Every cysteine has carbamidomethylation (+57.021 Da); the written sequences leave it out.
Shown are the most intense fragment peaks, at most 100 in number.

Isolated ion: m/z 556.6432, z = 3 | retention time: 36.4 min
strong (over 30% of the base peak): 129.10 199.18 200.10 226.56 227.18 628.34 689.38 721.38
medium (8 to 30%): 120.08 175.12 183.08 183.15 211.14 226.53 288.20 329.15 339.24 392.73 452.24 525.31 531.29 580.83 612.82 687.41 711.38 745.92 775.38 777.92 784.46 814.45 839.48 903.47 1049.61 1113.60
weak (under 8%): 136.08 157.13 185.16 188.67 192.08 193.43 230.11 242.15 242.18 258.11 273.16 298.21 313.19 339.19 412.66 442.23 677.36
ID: LLAQEPIKM(+15.99)PGGEIR (prob. 0.99)
Mods: oxidation on M9; Chemical formula: C73H126N20O22S; Calculated monoisotopic mass: 1666.9076 Da; Matched intensity: 69%; Bonds covered: 8 of 14; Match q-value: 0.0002; Protein match: Bicupin oxalate decarboxylase/oxidase (FOMPIDRAFT_130834, S8DYG2); Order not fixed by the main ion series: Q4-I7, P10-E13
Assigned peaks: y(1) (175.12); internal-PI-CO (183.15); a(2) (199.18); internal-AQ (200.10); internal-PI (211.14); b(2) (227.18); internal-QE-CO (230.11); internal-IK (242.18); internal-QE (258.11); y(2) (288.20); b(3) (298.21); internal-LAQ (313.19); internal-AQE (329.15); internal-PIK (339.24); internal-LAQE (442.23); y(8) 2+ (452.24); y(11)-H2O 2+ (612.82); y(6) (628.34); y(13)-CH4SO 2+ (689.38); y(7)-CH4SO (711.38); y(13) 2+ (721.38); y(14)-CH4SO 2+ (745.92); y(7) (775.38); y(14) 2+ (777.92); y(8)-CH4SO (839.48); y(8) (903.47); y(10)-CH4SO (1049.61)

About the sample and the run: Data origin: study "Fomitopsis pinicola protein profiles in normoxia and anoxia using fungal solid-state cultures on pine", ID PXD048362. Taxon: Fomitopsis pinicola. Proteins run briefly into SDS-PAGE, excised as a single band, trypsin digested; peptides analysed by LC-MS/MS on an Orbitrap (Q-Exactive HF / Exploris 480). Enzyme: trypsin. The instrument was Orbitrap Exploris 480.